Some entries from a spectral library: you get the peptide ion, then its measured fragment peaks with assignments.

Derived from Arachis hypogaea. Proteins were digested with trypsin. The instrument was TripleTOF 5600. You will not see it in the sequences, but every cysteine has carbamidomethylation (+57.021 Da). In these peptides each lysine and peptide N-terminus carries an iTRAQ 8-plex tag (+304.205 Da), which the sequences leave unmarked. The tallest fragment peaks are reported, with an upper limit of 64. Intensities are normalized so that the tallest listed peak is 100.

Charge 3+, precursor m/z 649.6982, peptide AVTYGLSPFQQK
110.073: 35
136.077: 93 imm. Y
139.087: 21
141.098: 29
143.103: 42
145.112: 26
147.111: 24
159.102: 23
163.112: 23
201.184: 100
203.185: 21
217.133: 33
219.194: 47
221.195: 23
223.204: 21
259.094: 88
261.099: 22
304.223: 15
305.212: 23 cleaved tag
314.160: 13
323.225: 14
348.254: 12 a1
362.230: 11
369.184: 14
373.192: 21
374.236: 26
376.236: 25
376.252: 93 b1
447.316: 13 a2
451.312: 52 y1
451.331: 49
455.197: 14
460.228: 11
468.279: 17
475.315: 55 b2
491.285: 20
506.299: 12
519.274: 14
532.343: 13
548.365: 12 a3
558.354: 51 b3-H2O
562.347: 19 y2-NH3
576.361: 30 b3
579.391: 20
663.351: 16
690.402: 22 y3-NH3
701.428: 14
707.441: 20 y3
719.396: 11
721.424: 15 b4-H2O
725.375: 11
732.425: 13
794.373: 18
796.428: 42
796.451: 37 b5
854.497: 22 y4
881.535: 12 a6
909.513: 15
909.549: 25 b6
951.573: 18 y5
979.557: 12
996.546: 12
1227.570: 26
1505.666: 21
Estimated confidence: 99%

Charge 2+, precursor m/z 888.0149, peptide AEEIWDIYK
141.098: 38
143.107: 38
145.097: 34
145.111: 31
163.107: 38
201.185: 73
203.185: 35
205.193: 27
219.187: 28
219.202: 38
249.130: 27
259.094: 46
277.121: 31
305.205: 45
323.217: 27
376.248: 100 b1
382.145: 27
406.167: 29
451.300: 44
451.325: 96 y1
452.282: 31
502.251: 27
505.279: 34
505.310: 27
532.342: 24
538.256: 31
548.370: 65
567.310: 80
614.365: 24
614.407: 26
634.324: 46 b3
634.351: 46
703.388: 31
707.374: 33
727.453: 54 y3
738.430: 23
747.430: 31 b4
810.441: 23
866.434: 30
882.445: 30
894.416: 62
904.488: 40
907.499: 28
938.491: 24
940.566: 31
953.467: 30
988.493: 26
1008.538: 24
1028.539: 34
1048.520: 84 b6
1066.553: 27
1141.648: 27 y6
1161.611: 53 b7
1209.524: 34
1209.553: 35
1209.616: 35
1254.631: 39
1256.670: 24
1324.622: 88
1469.742: 47
1470.824: 30
1471.691: 46
1471.801: 37
1757.858: 28
Estimated confidence: 95%